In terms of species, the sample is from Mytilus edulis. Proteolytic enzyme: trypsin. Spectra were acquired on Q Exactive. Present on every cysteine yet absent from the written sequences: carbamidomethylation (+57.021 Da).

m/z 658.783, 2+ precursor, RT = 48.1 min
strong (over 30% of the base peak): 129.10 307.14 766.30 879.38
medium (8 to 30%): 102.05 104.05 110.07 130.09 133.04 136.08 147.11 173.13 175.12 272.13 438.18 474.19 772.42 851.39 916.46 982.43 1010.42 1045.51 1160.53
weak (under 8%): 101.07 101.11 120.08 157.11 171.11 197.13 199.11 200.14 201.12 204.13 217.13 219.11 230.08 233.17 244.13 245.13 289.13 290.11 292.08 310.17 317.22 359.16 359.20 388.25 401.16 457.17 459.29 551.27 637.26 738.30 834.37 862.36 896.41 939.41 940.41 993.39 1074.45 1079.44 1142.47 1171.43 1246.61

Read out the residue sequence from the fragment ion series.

The precursor has m/z 658.783 and charge 2+, which gives a neutral mass of 1315.551 Da.

Reading from the C-terminal end, the y series starts at water plus a proton (19.018):
y1 147.11: +128.09 = K
y2 307.14: +160.03 = C(+57.02)
y3 438.18: +131.04 = M
y4 551.27: +113.09 = L/I
Spacing between the final y ion and MH+: 765.29 = an unresolved gap

b series | from N-terminus | start H+ (1.007):
b(n) 359.16: +358.15 = an unresolved gap
b(n) 474.19: +115.03 = D
b(n) 637.26: +163.07 = Y
b(n) 766.30: +129.04 = E
b(n) 879.38: +113.08 = L/I
b(n) 1010.42: +131.04 = M
How far from the last b ion to MH+ minus water? 288.13 = possibly C(+57.02) + K (order not shown)

Reading, N- to C-terminus: (358.15 Da)DYELMCK (unresolved stretches are given as masses). I and L are not distinguished.

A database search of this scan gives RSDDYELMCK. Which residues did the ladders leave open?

The gap of 358.15 is RSD, calculated 358.160.
The whole peptide comes to 1315.554 Da, against 1315.551 measured.

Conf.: very high, 99%
Ions assigned: 129.10 -> y1-18 | 766.30 -> b6 | 307.14 -> y2 | 879.38 -> b7 | 1010.42 -> b8 | 147.11 -> y1 | 982.43 -> a8 | 474.19 -> b4 | 133.04 -> imm(C(cam)) | 130.09 -> y1-17 | 136.08 -> imm(Y) | 104.05 -> imm(M) | 438.18 -> y3 | 102.05 -> imm(E) | 637.26 -> b5 | 738.30 -> a6 | 289.13 -> y2-18 | 359.16 -> b3 | 551.27 -> y4 | 457.17 -> b4-17 | 290.11 -> y2-17 | 292.08 -> internal MC | 862.36 -> b7-17 | 993.39 -> b8-17 | 101.11 -> imm(K)